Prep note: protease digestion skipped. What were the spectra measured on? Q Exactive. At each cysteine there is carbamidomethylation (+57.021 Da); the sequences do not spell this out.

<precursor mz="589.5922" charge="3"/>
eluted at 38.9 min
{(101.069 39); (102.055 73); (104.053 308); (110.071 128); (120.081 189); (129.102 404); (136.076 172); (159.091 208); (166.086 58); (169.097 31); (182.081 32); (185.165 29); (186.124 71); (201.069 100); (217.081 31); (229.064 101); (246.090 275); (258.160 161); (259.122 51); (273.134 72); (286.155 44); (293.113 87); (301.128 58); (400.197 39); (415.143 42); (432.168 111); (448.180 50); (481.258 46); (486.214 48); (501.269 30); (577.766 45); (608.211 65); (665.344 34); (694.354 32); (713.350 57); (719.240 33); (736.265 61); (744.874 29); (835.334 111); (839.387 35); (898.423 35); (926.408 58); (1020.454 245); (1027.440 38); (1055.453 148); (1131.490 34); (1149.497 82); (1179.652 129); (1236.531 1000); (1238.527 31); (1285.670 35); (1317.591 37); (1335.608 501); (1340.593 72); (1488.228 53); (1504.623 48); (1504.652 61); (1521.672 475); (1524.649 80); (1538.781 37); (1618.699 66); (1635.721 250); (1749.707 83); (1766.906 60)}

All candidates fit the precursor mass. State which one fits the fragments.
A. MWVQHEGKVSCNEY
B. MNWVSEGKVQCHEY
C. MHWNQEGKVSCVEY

B; MNWVSEGKVQCHEY. In terms of matched b and y ions, the counts are 2 for A, 13 for B and 2 for C.

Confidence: 99%
Peaks accounted for: y1 at 182.081, y3 at 448.180, y4 at 608.211, y5 at 736.265, y6 at 835.334, y8 at 1020.454, y9 at 1149.497, y10 at 1236.531, y11 at 1335.608, y12 at 1521.672, y13 at 1635.721, b2 at 246.090, b3 at 432.168, y2-H2O at 293.113, y5-NH3 at 719.240, y9-H2O at 1131.490, y11-H2O at 1317.591, y12-NH3 at 1504.652, y13-NH3 at 1618.699, b2-NH3 at 229.064, b3-NH3 at 415.143, int GK at 186.124, int SE at 217.081, int WV-CO at 258.160, int NW-CO at 273.134, int WV at 286.155, int NW at 301.128, int NWV at 400.197, Imm-Q at 101.069, Imm-E at 102.055, Imm-M at 104.053, Imm-H at 110.071, Imm-Y at 136.076, Imm-W at 159.091